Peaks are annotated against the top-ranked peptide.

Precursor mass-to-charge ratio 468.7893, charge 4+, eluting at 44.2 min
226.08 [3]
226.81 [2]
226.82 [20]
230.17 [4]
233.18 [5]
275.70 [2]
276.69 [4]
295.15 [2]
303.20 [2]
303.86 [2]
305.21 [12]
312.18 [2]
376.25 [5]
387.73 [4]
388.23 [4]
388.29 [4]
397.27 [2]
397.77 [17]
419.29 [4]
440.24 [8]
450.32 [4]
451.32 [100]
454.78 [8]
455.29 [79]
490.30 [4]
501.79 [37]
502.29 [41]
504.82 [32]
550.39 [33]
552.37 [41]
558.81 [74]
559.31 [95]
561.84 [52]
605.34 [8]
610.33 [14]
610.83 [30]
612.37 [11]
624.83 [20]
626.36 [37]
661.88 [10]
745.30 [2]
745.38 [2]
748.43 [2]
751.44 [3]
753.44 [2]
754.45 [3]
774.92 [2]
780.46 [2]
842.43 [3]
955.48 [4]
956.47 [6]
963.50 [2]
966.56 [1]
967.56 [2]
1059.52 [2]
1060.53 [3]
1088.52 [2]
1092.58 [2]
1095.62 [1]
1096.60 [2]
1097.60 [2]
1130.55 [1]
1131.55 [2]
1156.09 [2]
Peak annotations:
* 451.32 = y1
* 550.39 = y2
* 275.70 = y2++
* 397.77 = b2++
* 455.29 = b3++
* 504.82 = b4++
* 561.84 = b5++
* 626.36 = b6++
* 661.88 = b7++
* 305.21 = cleaved tag
Best candidate: [TMTpro]-GK[TMTpro]DVNEAVK[TMTpro]
P(correct): 99%
Elemental formula: C64[13C]21H145N15[15N]6O24
Monoisotopic mass: 1871.1298 Da
Precursor mass error: -0.9 ppm
Intensity explained: 42%
Cleavages seen: 7 of 8
Protein's organism: Bdellovibrio bacteriovorus
Residues whose order the peaks leave open: G1-K2

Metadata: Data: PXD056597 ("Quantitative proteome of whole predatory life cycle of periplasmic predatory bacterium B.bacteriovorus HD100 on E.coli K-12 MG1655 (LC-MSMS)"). The sample derives from Bdellovibrio bacteriovorus HD100. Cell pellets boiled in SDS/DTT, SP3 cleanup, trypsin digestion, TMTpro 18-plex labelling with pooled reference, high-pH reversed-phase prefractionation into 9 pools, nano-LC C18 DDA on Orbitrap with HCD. Experimental condition: strain: HD100 and K-12 MG1655; material: cell pellet; genotype: wild type; medium: Ca/HEPES buffer. Cleaved with trypsin. MS used: Orbitrap Fusion Lumos.